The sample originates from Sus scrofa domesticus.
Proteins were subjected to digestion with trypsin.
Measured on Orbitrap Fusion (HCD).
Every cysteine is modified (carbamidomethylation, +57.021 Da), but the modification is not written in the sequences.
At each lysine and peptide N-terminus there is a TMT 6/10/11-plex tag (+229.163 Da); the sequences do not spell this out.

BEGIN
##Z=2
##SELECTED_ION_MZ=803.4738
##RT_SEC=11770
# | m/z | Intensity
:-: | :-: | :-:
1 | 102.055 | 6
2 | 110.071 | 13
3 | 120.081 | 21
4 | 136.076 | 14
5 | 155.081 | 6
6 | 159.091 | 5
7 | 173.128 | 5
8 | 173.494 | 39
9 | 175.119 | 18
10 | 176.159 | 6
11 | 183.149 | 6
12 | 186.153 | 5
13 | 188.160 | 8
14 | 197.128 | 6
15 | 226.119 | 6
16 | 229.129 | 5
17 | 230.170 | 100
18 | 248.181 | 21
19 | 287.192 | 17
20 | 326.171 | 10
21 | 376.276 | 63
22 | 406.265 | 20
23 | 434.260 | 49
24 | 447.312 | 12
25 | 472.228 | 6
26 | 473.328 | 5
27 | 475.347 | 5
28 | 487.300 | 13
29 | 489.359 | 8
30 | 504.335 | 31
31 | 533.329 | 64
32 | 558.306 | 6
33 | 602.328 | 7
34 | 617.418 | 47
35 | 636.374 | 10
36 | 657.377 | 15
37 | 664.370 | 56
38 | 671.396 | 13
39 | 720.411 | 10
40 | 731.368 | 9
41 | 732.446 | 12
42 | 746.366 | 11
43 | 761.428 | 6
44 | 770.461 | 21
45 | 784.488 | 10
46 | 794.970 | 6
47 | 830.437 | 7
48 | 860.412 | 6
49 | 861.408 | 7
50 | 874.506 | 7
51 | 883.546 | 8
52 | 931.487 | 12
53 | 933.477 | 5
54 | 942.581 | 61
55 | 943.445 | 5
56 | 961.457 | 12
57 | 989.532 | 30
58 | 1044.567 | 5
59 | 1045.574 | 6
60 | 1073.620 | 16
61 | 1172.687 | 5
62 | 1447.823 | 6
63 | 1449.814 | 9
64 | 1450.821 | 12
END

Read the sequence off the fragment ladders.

The neutral mass of the precursor (m/z 803.4738, 2+) is 1604.933 Da.

y series, read from the C-terminus, beginning at water plus a proton (19.018):
y1 376.276: +357.258 = K(+229.16)
y2 447.312: +71.036 = A
y3 504.335: +57.023 = G
y4 617.418: +113.083 = L/I
y5 732.446: +115.028 = D
y7 942.581: +210.135 = a gap consistent with L/I + P
y8 1073.620: +131.039 = M
y9 1172.687: +99.067 = V
Beyond the last y ion, up to the whole peptide (MH+): 433.25 = a gap consistent with F + G, after taking off the terminal +229.16

b ladder as read from the N-terminus, with a proton (1.007) as the base:
b1 287.192: +286.185 = G with the terminal +229.16
b2 434.260: +147.068 = F
b3 533.329: +99.069 = V
b4 664.370: +131.041 = M
b5 761.428: +97.058 = P
b6 874.506: +113.078 = L/I
b7 989.532: +115.026 = D

Result: GFVMPLDLGAK, 1604.937 Da (calculated). Note that the steps do not separate L from I.

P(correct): 0.99
Ion assignments: imm(F) 120.08; intact tag 230.17; b1 287.19; internal PLD 326.17; y1 376.28; a2 406.27; b2 434.26; y2 447.31; y3 504.34; b3 533.33; y4 617.42; a4 636.37; b4 664.37; y5 732.45; b5 761.43; b6 874.51; y7 942.58; b7 989.53; y8 1073.62; y9 1172.69
Further peaks fit a co-eluting peptide: WNTDNTLGTEITVEDQLAR [z=3] - y1 175.12; y4 487.30; y5 602.33; y6 731.37; b4 746.37; y7 830.44; b5 860.41; y8 931.49; b6 961.46; y9 1044.57